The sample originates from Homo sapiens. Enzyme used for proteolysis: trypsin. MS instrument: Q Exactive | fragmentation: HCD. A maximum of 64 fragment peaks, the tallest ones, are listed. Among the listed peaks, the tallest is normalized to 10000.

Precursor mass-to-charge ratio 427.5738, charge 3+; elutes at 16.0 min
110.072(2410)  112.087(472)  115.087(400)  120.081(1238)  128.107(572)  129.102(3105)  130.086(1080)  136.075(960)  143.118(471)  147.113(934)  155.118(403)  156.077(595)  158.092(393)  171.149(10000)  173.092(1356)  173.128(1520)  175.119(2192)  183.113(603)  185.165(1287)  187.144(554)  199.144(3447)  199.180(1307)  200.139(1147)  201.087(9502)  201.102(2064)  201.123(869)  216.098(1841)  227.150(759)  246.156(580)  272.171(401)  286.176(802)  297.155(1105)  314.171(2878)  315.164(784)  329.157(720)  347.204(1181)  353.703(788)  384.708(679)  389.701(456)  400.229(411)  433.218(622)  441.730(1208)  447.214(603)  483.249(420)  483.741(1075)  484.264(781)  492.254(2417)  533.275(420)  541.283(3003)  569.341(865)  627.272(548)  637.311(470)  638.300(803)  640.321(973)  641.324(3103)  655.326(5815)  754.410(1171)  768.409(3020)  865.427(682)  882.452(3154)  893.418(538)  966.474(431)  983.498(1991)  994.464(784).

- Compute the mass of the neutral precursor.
  1279.700 Da = 3 × (m/z − 1.00728).

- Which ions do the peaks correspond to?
  175.119 y1 +R | 246.156 y2 +A | 347.204 y3 +T | 484.264 y4 +H | 541.283 y5 +G | 655.326 y6 +N | 768.409 y7 +L | 384.708 y7++ | 882.452 y8 +N | 441.730 y8++ | 983.498 y9 +T | 492.254 y9++ | 199.144 b2 +VV | 158.092 y1-NH3 | 637.311 y6-H2O | 638.300 y6-NH3 | 865.427 y8-NH3 | 433.218 y8-NH3++ | 966.474 y9-NH3 | 483.249 y9-H2O++ | 483.741 y9-NH3++ | 533.275 y10-NH3++ | 171.149 a2 | 173.092 TA internal | 173.128 VT-CO internal | 183.113 VT-H2O internal | 201.123 VT internal | 216.098 TN internal | 297.155 VTN-H2O internal | 315.164 VTN internal | 110.072 imm H | 112.087 imm R-NH3

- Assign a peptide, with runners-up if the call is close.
  #1 VVVTNLNGHTAR - 0.99

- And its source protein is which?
  Elongator complex protein 2 (ELP2, Q6IA86), residues 49 to 60.